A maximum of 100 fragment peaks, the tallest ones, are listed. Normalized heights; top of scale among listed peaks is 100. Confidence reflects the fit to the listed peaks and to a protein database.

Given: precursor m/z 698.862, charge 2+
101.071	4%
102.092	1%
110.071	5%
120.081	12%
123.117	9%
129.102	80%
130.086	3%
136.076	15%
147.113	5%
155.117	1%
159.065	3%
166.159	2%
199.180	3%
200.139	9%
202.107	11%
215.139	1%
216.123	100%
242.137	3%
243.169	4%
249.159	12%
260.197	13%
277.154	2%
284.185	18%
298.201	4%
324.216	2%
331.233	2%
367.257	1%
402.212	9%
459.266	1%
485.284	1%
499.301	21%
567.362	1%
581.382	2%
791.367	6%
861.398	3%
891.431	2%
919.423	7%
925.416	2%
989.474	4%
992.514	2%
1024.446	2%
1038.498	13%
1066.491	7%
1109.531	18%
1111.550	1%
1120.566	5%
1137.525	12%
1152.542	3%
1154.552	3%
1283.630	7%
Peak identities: 260.197 = y2 +KL, 331.233 = y3 +A, 992.514 = y8, 1120.566 = y9 +Q, 1283.630 = y10 +Y, 277.154 = b2 +IY, 791.367 = b6, 919.423 = b7 +Q, 1066.491 = b8 +F, 1137.525 = b9 +A, 243.169 = y2-NH3, 249.159 = a2, 891.431 = a7, 1038.498 = a8, 1109.531 = a9, 101.071 = imm(Q), 120.081 = imm(F), 136.076 = imm(Y)
Possible sequences: {"IYQDRDQFAKL": "secure"}
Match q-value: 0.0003
Species: Homo sapiens
Observed mass: 1395.709 Da

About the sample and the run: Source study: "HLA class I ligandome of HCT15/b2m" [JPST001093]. The origin of the sample is Homo sapiens. Digestion: none; peptides measured without protease treatment. Tandem mass spectra were obtained on Q Exactive.